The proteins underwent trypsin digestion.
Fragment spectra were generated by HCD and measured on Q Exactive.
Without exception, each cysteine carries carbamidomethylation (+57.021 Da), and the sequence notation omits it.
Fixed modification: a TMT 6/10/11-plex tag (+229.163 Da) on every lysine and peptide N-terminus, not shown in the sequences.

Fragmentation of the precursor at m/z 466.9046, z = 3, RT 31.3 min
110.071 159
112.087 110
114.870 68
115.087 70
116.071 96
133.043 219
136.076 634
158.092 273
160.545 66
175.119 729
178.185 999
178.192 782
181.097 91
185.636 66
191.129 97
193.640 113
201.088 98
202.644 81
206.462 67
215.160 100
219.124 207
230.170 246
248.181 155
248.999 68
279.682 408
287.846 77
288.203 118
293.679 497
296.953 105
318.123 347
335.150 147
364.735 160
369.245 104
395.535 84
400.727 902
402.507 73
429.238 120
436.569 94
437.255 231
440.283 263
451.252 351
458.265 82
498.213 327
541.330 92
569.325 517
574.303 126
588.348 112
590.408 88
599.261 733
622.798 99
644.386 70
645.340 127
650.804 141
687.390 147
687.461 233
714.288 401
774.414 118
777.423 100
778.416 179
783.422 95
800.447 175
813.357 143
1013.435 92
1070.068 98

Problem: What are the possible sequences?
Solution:
- RAEVDTYCR - near certain

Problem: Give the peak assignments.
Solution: b5^2 (400.727), y4 (599.261), y1 (175.119), imm. Y (136.076), b3-17 (569.325), b3^2 (293.679), y5 (714.288), b6^2 (451.252), y2-17 (318.123), y3 (498.213), y1-17 (158.092), b2-17 (440.283), cleaved tag (230.170), imm. C(cam) (133.043), b5 (800.447), y2 (335.150), y6 (813.357), b1^2 (193.640), imm. R-17 (112.087), internal AE (201.088), b5-17 (783.422), y8 (1013.435)

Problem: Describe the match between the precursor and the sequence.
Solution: Against the calculated m/z of 466.9048, the error is -0.3 ppm.

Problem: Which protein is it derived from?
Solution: HLA class II histocompatibility antigen, DR beta 4 chain (HLA-DRB4, P13762), residues 101 to 109.